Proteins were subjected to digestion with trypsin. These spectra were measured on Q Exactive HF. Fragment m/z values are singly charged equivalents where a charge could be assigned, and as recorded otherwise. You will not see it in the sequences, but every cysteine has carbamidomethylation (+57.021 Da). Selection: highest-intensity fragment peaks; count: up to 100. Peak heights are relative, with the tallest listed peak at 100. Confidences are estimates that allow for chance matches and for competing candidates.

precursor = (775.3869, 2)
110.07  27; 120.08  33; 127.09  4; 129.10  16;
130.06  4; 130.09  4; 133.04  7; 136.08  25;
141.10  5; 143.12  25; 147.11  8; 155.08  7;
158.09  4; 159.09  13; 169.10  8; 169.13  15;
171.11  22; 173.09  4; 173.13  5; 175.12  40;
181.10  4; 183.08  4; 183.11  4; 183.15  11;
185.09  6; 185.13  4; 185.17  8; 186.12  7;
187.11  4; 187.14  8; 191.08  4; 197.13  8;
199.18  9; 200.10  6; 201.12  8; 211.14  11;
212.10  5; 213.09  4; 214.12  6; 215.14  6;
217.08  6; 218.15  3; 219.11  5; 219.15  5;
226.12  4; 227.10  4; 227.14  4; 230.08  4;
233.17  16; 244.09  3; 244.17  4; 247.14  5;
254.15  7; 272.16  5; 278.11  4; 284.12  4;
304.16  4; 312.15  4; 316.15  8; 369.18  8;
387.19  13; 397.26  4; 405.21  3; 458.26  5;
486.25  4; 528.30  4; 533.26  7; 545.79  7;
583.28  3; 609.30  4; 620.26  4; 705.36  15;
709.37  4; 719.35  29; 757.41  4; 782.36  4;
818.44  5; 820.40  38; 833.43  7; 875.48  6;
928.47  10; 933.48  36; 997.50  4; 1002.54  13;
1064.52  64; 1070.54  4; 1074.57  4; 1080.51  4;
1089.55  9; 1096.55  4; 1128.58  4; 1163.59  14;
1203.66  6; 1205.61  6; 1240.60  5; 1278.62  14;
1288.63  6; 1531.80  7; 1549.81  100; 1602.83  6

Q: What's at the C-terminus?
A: Residue: arginine (R).

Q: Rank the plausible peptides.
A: GLTDVMLTWQTER - near certain, 99%

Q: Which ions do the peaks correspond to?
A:
a(2) 143.12
y(1)-NH3 158.09
immonium W 159.09
b(2) 171.11
y(1) 175.12
a(3) 244.17
b(3)-H2O 254.15
b(3) 272.16
y(2) 304.16
int. TDV 316.15
b(4)-H2O 369.18
b(4) 387.19
y(3) 405.21
a(5) 458.26
b(5) 486.25
y(4) 533.26
y(5) 719.35
y(6) 820.40
y(7) 933.48
y(8) 1064.52
y(9) 1163.59
y(10) 1278.62

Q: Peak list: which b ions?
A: b2, b3, b4 and b5.

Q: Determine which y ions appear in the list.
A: y1, y2, y3, y4, y5, y6, y7, y8, y9 and y10.

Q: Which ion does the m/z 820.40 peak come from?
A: m/z 820.40 is y(6): the last 6 residues (TWQTER), charge 1+.